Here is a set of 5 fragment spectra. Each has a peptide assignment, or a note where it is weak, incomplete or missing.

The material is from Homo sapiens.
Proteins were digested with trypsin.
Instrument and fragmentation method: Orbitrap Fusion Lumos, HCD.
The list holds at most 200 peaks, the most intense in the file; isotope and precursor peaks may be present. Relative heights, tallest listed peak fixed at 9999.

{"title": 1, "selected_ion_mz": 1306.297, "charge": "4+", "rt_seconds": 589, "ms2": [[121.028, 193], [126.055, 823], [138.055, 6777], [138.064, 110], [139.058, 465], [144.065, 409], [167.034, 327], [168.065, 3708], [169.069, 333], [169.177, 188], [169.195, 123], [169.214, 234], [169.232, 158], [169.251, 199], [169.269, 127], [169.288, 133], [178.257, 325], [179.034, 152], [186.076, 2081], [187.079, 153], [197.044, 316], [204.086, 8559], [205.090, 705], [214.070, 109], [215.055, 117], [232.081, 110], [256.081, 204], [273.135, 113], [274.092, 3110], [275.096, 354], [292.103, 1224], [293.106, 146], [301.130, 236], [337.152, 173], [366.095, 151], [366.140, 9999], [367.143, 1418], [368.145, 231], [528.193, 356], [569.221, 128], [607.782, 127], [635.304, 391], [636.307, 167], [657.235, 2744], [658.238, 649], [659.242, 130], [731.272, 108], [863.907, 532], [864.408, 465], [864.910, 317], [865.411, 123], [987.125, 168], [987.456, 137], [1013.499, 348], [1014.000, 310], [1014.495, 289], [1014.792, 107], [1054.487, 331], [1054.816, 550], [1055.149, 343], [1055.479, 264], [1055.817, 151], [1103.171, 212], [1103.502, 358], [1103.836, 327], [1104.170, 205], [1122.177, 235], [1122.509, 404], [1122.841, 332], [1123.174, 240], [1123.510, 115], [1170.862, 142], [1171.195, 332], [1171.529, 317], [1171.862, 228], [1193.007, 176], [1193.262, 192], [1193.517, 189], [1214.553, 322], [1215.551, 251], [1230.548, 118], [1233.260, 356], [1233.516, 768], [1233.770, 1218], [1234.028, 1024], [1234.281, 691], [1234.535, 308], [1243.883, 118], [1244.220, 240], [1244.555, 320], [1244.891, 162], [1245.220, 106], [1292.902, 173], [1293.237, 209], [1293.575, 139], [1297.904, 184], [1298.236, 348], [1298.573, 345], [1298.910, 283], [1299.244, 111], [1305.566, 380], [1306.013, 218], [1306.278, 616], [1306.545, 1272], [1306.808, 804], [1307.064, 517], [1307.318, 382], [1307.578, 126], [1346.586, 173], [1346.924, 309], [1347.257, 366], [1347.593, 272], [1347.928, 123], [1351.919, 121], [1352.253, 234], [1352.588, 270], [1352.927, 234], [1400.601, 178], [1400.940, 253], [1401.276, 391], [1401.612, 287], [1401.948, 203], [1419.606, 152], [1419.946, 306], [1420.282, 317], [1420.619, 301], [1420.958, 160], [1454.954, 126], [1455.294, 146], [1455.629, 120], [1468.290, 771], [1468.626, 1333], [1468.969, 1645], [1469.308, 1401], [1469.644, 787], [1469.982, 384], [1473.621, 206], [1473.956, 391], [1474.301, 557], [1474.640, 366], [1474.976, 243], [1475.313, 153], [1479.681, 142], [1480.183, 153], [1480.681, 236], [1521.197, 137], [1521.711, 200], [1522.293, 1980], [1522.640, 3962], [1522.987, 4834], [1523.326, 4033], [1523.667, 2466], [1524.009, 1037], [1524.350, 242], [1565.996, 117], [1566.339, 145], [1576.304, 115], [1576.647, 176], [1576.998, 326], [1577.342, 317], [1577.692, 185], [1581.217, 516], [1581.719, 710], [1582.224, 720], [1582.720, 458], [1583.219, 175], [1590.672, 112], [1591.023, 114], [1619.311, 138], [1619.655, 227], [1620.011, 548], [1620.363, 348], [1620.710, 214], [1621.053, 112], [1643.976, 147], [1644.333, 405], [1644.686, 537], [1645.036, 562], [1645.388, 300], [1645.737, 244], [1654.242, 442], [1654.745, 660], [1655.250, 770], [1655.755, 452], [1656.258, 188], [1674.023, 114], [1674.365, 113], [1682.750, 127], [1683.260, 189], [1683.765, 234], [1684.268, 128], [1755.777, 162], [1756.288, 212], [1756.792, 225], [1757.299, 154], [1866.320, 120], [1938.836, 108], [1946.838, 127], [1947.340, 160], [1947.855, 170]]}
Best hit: none found

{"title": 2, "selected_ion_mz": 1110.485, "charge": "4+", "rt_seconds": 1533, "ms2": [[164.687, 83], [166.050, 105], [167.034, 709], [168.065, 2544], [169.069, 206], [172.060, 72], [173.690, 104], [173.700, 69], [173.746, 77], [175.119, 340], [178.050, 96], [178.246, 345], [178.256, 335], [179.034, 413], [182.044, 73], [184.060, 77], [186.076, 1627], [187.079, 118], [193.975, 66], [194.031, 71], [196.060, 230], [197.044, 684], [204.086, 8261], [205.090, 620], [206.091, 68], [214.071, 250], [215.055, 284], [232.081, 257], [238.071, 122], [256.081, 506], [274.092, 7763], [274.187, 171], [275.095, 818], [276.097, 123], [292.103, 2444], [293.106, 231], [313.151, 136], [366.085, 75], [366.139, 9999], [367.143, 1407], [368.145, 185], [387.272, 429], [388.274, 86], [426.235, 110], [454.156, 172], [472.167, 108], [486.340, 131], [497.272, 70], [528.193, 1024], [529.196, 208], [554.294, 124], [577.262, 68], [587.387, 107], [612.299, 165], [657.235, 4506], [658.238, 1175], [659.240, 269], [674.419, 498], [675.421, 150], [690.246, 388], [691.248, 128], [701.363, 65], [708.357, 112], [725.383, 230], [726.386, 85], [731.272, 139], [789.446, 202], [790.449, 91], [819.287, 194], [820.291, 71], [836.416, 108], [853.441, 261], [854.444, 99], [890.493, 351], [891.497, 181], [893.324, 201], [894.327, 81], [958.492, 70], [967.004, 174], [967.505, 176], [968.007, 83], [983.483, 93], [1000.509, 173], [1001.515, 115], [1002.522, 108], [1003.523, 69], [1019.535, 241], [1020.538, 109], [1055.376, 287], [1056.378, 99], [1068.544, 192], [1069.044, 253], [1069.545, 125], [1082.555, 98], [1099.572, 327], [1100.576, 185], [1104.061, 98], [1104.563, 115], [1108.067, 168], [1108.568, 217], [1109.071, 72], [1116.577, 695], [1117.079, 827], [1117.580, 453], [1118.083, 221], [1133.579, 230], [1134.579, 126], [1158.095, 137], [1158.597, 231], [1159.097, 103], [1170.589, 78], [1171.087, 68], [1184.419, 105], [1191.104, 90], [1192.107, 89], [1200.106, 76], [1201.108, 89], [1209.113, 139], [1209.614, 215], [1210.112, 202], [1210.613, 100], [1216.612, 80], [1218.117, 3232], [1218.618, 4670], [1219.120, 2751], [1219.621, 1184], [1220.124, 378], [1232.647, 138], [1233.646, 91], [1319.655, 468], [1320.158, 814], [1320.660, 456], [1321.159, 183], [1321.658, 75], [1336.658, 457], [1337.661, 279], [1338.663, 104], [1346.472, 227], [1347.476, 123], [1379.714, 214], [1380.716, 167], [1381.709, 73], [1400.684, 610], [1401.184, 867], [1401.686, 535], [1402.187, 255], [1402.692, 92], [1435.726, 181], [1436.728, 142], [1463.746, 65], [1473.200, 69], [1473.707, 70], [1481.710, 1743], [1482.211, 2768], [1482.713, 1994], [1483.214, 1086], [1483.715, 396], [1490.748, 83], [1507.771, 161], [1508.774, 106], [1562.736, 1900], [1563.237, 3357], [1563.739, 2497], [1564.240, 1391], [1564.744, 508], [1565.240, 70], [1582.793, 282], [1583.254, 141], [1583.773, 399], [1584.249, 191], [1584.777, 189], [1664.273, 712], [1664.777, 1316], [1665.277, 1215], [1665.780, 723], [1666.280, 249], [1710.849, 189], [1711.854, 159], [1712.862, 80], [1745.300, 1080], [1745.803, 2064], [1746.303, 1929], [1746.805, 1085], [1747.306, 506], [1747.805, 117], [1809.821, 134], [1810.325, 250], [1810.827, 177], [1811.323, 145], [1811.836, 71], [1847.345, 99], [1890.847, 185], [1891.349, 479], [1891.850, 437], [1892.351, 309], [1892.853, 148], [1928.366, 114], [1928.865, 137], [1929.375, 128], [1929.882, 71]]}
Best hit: LDAPTNLQFVN(HexNAc4Hex5NeuAc2)ETDSTVLVR isolated at M+2
P(correct): 0.90
Fragment annotation: 168.065 = HexNAc-2H2O, 169.069 = HexNAc-2H2O isotope, 175.119 = y1, 186.076 = HexNAc-H2O, 187.079 = HexNAc-H2O isotope, 204.086 = HexNAc, 205.090 = HexNAc isotope, 206.091 = HexNAc 2nd isotope, 274.092 = NeuAc-H2O, 274.187 = y2, 275.095 = NeuAc-H2O isotope, 276.097 = NeuAc-H2O 2nd isotope, 292.103 = NeuAc, 293.106 = NeuAc isotope, 313.151 = int PTN, 366.139 = HexHexNAc, 367.143 = HexHexNAc isotope, 368.145 = HexHexNAc 2nd isotope, 387.272 = y3, 388.274 = y3 isotope, 426.235 = int PTNL, 486.340 = y4, 528.193 = Hex2HexNAc, 529.196 = Hex2HexNAc isotope, 554.294 = int PTNLQ, 587.387 = y5, 612.299 = b6, 657.235 = HexHexNAcNeuAc, 658.238 = HexHexNAcNeuAc isotope, 659.240 = HexHexNAcNeuAc 2nd isotope, 674.419 = y6, 675.421 = y6 isotope, 701.363 = int PTNLQF, 708.357 = b7-NH3, 725.383 = b7, 726.386 = b7 isotope, 789.446 = y7, 790.449 = y7 isotope, 836.416 = b8-NH3, 853.441 = b8, 854.444 = b8 isotope, 890.493 = y8, 891.497 = y8 isotope, 967.004 = y17++, 967.505 = y17++ isotope, 968.007 = y17++ 2nd isotope, 1000.509 = b9, 1001.515 = b9 isotope, 1002.522 = b9 2nd isotope, 1003.523 = b9 3rd isotope, 1019.535 = y9, 1020.538 = y9 isotope, 1099.572 = b10, 1100.576 = b10 isotope, 1116.577 = Y0++, 1117.079 = Y0++ isotope, 1117.580 = Y0++ 2nd isotope, 1118.083 = Y0++ 3rd isotope, 1133.579 = y10, 1134.579 = y10 isotope, 1218.117 = Y1++, 1218.618 = Y1++ isotope, 1219.120 = Y1++ 2nd isotope, 1219.621 = Y1++ 3rd isotope, 1232.647 = y11, 1233.646 = y11 isotope, 1319.655 = Y2++, 1320.158 = Y2++ isotope, 1320.660 = Y2++ 2nd isotope, 1321.159 = Y2++ 3rd isotope, 1379.714 = y12, 1380.716 = y12 isotope, 1381.709 = y12 2nd isotope, 1400.684 = Y3++, 1401.184 = Y3++ isotope, 1401.686 = Y3++ 2nd isotope, 1402.187 = Y3++ 3rd isotope, 1481.710 = Y4++, 1482.211 = Y4++ isotope, 1482.713 = Y4++ 2nd isotope, 1483.214 = Y4++ 3rd isotope, 1507.771 = y13, 1508.774 = y13 isotope, 1562.736 = Y5++, 1563.237 = Y5++ isotope, 1563.739 = Y5++ 2nd isotope, 1564.240 = Y5++ 3rd isotope

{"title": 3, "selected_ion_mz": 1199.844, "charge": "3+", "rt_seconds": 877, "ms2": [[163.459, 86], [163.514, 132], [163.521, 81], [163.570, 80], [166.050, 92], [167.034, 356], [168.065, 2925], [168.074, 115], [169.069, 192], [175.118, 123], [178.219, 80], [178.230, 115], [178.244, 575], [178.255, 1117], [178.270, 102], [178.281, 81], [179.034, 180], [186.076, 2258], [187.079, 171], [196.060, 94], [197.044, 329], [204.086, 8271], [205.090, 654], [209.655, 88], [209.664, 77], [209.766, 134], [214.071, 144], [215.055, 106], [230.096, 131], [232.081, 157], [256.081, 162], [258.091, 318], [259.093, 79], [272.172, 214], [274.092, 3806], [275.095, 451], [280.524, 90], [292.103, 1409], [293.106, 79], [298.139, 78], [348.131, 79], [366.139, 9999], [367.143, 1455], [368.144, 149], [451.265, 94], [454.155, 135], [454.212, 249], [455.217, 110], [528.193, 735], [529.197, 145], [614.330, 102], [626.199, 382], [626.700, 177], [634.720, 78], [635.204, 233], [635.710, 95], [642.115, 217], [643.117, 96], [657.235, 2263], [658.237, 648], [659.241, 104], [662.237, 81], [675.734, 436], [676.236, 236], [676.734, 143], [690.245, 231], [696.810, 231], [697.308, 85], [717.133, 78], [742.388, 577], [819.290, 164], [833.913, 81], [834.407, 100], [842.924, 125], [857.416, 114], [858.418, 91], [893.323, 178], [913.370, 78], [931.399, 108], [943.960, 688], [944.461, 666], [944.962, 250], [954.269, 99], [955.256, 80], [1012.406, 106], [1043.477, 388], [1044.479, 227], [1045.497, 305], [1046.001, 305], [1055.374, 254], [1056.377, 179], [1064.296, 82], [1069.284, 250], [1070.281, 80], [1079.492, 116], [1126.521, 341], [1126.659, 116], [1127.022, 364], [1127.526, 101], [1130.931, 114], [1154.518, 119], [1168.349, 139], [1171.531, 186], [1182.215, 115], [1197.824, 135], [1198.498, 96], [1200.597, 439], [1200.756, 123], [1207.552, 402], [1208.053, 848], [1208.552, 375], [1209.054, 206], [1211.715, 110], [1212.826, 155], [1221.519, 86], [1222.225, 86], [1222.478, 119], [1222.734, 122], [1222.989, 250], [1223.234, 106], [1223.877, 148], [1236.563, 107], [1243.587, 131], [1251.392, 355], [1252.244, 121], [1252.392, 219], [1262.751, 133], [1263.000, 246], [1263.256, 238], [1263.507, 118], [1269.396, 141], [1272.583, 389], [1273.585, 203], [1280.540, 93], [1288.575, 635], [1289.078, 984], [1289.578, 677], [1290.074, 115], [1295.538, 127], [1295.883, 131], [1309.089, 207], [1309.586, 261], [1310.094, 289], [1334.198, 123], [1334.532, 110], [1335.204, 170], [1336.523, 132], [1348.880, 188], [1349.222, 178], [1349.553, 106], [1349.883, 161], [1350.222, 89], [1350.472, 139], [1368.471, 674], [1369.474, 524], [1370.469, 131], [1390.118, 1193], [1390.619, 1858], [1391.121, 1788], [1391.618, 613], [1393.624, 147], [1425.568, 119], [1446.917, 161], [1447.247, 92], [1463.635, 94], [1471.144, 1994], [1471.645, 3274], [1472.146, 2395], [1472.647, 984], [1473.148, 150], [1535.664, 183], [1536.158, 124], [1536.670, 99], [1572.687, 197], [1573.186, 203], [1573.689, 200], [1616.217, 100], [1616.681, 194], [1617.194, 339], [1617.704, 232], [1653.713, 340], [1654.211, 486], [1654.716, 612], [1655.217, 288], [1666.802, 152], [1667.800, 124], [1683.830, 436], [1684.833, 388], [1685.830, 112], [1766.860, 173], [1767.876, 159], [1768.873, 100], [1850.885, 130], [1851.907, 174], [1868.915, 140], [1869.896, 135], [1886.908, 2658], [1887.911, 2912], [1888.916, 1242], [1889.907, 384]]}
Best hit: LAN(HexNAc4Hex5NeuAc1)LTQGEDQYYLR
P(correct): 0.90
Fragment annotation: 168.065 = HexNAc-2H2O, 169.069 = HexNAc-2H2O isotope, 175.118 = y1, 186.076 = HexNAc-H2O, 187.079 = HexNAc-H2O isotope, 204.086 = HexNAc, 205.090 = HexNAc isotope, 274.092 = NeuAc-H2O, 275.095 = NeuAc-H2O isotope, 292.103 = NeuAc, 293.106 = NeuAc isotope, 366.139 = HexHexNAc, 367.143 = HexHexNAc isotope, 368.144 = HexHexNAc 2nd isotope, 528.193 = Hex2HexNAc, 529.197 = Hex2HexNAc isotope, 614.330 = y4, 657.235 = HexHexNAcNeuAc, 658.237 = HexHexNAcNeuAc isotope, 659.241 = HexHexNAcNeuAc 2nd isotope, 742.388 = y5, 857.416 = y6, 858.418 = y6 isotope, 943.960 = Y1++, 944.461 = Y1++ isotope, 944.962 = Y1++ 2nd isotope, 1043.477 = y8, 1044.479 = y8 isotope, 1045.497 = Y2++, 1046.001 = Y2++ isotope, 1126.521 = Y3++, 1127.022 = Y3++ isotope, 1127.526 = Y3++ 2nd isotope, 1154.518 = y9-NH3, 1171.531 = y9, 1207.552 = Y4++, 1208.053 = Y4++ isotope, 1208.552 = Y4++ 2nd isotope, 1209.054 = Y4++ 3rd isotope, 1272.583 = y10, 1273.585 = y10 isotope, 1288.575 = Y5++, 1289.078 = Y5++ isotope, 1289.578 = Y5++ 2nd isotope, 1290.074 = Y5++ 3rd isotope, 1683.830 = Y0, 1684.833 = Y0 isotope, 1685.830 = Y0 2nd isotope, 1886.908 = Y1, 1887.911 = Y1 isotope, 1888.916 = Y1 2nd isotope, 1889.907 = Y1 3rd isotope

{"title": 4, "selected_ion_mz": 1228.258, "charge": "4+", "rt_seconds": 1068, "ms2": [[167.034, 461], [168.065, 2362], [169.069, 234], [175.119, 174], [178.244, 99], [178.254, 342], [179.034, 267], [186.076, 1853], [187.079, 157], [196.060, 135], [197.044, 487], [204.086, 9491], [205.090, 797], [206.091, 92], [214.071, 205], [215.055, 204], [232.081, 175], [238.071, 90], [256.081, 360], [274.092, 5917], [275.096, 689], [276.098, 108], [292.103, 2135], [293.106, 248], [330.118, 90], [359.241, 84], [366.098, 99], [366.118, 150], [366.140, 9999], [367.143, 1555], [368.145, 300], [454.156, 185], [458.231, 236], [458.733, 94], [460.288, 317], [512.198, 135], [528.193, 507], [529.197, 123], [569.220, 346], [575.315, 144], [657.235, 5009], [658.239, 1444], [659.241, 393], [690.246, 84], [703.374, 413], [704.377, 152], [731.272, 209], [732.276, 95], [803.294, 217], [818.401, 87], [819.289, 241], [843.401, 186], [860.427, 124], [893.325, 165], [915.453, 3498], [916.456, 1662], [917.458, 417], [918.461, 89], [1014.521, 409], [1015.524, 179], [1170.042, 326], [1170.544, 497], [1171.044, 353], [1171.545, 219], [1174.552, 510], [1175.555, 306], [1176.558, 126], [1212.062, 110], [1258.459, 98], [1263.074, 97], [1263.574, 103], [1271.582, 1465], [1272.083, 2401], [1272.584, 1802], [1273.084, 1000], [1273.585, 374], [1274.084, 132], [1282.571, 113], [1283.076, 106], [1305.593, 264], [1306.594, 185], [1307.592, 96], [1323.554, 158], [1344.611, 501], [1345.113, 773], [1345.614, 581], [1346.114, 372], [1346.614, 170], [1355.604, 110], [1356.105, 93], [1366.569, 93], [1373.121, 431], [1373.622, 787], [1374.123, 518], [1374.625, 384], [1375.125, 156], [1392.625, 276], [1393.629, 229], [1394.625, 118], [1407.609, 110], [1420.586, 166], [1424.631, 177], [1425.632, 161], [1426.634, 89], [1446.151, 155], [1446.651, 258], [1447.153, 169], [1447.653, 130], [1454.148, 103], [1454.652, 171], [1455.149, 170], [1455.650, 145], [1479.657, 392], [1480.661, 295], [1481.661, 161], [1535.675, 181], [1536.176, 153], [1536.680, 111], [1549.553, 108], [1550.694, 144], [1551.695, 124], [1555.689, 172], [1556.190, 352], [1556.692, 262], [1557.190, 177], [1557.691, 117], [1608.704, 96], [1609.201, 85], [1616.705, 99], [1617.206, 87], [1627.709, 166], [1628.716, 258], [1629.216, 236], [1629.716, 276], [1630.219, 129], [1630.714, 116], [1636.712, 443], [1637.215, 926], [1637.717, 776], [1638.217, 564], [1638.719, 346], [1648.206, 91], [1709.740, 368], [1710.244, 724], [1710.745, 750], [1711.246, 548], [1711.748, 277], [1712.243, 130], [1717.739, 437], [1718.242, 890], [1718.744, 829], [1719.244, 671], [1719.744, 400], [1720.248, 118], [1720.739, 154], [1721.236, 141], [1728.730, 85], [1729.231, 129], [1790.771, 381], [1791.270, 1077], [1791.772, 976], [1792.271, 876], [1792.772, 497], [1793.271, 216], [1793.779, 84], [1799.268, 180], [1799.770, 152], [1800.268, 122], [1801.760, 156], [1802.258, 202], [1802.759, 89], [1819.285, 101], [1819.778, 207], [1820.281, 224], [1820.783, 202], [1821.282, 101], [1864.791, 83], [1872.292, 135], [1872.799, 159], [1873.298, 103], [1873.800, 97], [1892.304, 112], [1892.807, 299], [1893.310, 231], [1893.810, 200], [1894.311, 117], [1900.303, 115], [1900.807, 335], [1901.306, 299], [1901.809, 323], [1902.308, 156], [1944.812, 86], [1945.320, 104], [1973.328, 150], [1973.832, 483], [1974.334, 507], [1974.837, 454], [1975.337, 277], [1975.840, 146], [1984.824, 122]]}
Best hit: GLTFQQNASSMC(cam)VPDQDTAIR carrying about 2571 Da of N-glycan of unsettled composition
P(correct): 0.90
Fragment annotation: 168.065 = HexNAc-2H2O, 169.069 = HexNAc-2H2O isotope, 175.119 = y1, 186.076 = HexNAc-H2O, 187.079 = HexNAc-H2O isotope, 204.086 = HexNAc, 205.090 = HexNAc isotope, 206.091 = HexNAc 2nd isotope, 274.092 = NeuAc-H2O, 275.096 = NeuAc-H2O isotope, 276.098 = NeuAc-H2O 2nd isotope, 292.103 = NeuAc, 293.106 = NeuAc isotope, 366.140 = HexHexNAc, 367.143 = HexHexNAc isotope, 368.145 = HexHexNAc 2nd isotope, 458.231 = y8++, 458.733 = y8++ isotope, 460.288 = y4, 512.198 = HexHexNAcFuc, 528.193 = Hex2HexNAc, 529.197 = Hex2HexNAc isotope, 575.315 = y5, 657.235 = HexHexNAcNeuAc, 658.239 = HexHexNAcNeuAc isotope, 659.241 = HexHexNAcNeuAc 2nd isotope, 703.374 = y6, 704.377 = y6 isotope, 843.401 = b8-NH3, 860.427 = b8, 915.453 = y8, 916.456 = y8 isotope, 917.458 = y8 2nd isotope, 918.461 = y8 3rd isotope, 1014.521 = y9, 1015.524 = y9 isotope, 1170.042 = Y0++, 1170.544 = Y0++ isotope, 1171.044 = Y0++ 2nd isotope, 1171.545 = Y0++ 3rd isotope, 1174.552 = y10, 1175.555 = y10 isotope, 1176.558 = y10 2nd isotope, 1271.582 = Y1++, 1272.083 = Y1++ isotope, 1272.584 = Y1++ 2nd isotope, 1273.084 = Y1++ 3rd isotope, 1305.593 = y11, 1306.594 = y11 isotope, 1307.592 = y11 2nd isotope, 1344.611 = Y1+Fuc++, 1345.113 = Y1+Fuc++ isotope, 1345.614 = Y1+Fuc++ 2nd isotope, 1346.114 = Y1+Fuc++ 3rd isotope, 1373.121 = Y2++, 1373.622 = Y2++ isotope, 1374.123 = Y2++ 2nd isotope, 1374.625 = Y2++ 3rd isotope, 1392.625 = y12, 1393.629 = y12 isotope, 1394.625 = y12 2nd isotope, 1407.609 = b13-NH3, 1424.631 = b13, 1425.632 = b13 isotope, 1426.634 = b13 2nd isotope, 1446.151 = Y2+Fuc++, 1446.651 = Y2+Fuc++ isotope, 1447.153 = Y2+Fuc++ 2nd isotope, 1447.653 = Y2+Fuc++ 3rd isotope, 1454.148 = Y3++, 1454.652 = Y3++ isotope, 1455.149 = Y3++ 2nd isotope, 1455.650 = Y3++ 3rd isotope, 1479.657 = y13, 1480.661 = y13 isotope, 1481.661 = y13 2nd isotope, 1550.694 = y14, 1551.695 = y14 isotope, 1636.712 = b15, 1637.717 = b15 isotope, 1638.719 = b15 2nd isotope

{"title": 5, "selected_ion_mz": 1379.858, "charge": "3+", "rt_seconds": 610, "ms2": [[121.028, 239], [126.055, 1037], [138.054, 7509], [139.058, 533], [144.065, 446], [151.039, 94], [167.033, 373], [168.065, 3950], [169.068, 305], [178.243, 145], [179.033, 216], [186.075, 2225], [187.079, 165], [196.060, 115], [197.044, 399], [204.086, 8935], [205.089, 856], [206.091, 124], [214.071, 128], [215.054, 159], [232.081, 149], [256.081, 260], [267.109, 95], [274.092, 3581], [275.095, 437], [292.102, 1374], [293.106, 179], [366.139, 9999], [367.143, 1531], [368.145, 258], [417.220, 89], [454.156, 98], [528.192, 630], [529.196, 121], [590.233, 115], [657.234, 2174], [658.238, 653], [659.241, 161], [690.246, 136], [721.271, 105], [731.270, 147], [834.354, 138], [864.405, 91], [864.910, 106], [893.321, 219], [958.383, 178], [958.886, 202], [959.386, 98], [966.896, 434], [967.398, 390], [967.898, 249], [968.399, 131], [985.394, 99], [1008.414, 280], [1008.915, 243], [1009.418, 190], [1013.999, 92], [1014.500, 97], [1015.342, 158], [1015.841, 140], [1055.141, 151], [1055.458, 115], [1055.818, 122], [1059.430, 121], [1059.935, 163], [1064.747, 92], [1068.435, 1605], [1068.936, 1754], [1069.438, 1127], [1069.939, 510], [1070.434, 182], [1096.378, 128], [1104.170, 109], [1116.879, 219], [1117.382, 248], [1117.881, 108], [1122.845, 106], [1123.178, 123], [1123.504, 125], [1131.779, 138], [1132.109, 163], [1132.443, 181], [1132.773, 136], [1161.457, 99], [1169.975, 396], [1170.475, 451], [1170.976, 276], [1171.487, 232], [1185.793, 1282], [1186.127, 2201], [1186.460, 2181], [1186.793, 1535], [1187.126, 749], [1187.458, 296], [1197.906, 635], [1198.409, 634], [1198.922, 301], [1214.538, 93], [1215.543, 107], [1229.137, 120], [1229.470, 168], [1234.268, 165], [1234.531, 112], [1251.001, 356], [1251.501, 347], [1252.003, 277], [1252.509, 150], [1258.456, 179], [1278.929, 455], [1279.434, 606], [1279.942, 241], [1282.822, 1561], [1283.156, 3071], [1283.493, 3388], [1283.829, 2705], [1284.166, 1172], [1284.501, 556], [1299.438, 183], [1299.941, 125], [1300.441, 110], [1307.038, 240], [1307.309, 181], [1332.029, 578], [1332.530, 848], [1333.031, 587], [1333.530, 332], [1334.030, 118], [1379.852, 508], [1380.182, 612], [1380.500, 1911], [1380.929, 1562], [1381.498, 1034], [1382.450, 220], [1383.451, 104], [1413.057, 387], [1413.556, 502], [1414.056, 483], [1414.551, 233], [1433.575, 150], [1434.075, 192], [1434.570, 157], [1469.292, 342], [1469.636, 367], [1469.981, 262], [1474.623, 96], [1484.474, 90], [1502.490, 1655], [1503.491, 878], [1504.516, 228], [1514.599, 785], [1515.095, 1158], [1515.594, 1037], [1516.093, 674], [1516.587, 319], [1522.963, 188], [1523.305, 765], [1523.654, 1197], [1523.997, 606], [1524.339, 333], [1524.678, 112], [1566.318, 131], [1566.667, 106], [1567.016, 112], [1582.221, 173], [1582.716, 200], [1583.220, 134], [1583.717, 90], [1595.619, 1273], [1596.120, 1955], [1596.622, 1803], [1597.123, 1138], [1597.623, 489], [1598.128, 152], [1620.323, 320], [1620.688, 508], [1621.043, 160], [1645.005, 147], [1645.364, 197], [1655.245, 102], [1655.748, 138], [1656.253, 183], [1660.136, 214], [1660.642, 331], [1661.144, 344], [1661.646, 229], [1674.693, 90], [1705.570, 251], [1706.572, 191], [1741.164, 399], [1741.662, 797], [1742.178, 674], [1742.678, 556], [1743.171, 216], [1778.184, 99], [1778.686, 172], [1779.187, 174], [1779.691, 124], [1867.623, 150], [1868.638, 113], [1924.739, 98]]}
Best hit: HEEGHMLN(HexNAc4Hex5NeuAc2)C(cam)TC(cam)FGQGR
P(correct): 0.90
Fragment annotation: 138.054 = HexNAc fragment, 139.058 = HexNAc fragment isotope, 144.065 = HexNAc fragment, 168.065 = HexNAc-2H2O, 169.068 = HexNAc-2H2O isotope, 186.075 = HexNAc-H2O, 187.079 = HexNAc-H2O isotope, 204.086 = HexNAc, 205.089 = HexNAc isotope, 206.091 = HexNAc 2nd isotope, 274.092 = NeuAc-H2O, 275.095 = NeuAc-H2O isotope, 292.102 = NeuAc, 293.106 = NeuAc isotope, 366.139 = HexHexNAc, 367.143 = HexHexNAc isotope, 368.145 = HexHexNAc 2nd isotope, 528.192 = Hex2HexNAc, 529.196 = Hex2HexNAc isotope, 590.233 = b5, 657.234 = HexHexNAcNeuAc, 658.238 = HexHexNAcNeuAc isotope, 659.241 = HexHexNAcNeuAc 2nd isotope, 721.271 = b6, 834.354 = b7, 966.896 = Y0++, 967.398 = Y0++ isotope, 967.898 = Y0++ 2nd isotope, 968.399 = Y0++ 3rd isotope, 1068.435 = Y1++, 1068.936 = Y1++ isotope, 1069.438 = Y1++ 2nd isotope, 1069.939 = Y1++ 3rd isotope, 1169.975 = Y2++, 1170.475 = Y2++ isotope, 1170.976 = Y2++ 2nd isotope, 1171.487 = Y2++ 3rd isotope, 1251.001 = Y3++, 1251.501 = Y3++ isotope, 1252.003 = Y3++ 2nd isotope, 1252.509 = Y3++ 3rd isotope, 1332.029 = Y4++, 1332.530 = Y4++ isotope, 1333.031 = Y4++ 2nd isotope, 1333.530 = Y4++ 3rd isotope, 1379.852 = precursor+++, 1380.182 = precursor+++ isotope, 1413.057 = Y5++, 1413.556 = Y5++ isotope, 1414.056 = Y5++ 2nd isotope, 1414.551 = Y5++ 3rd isotope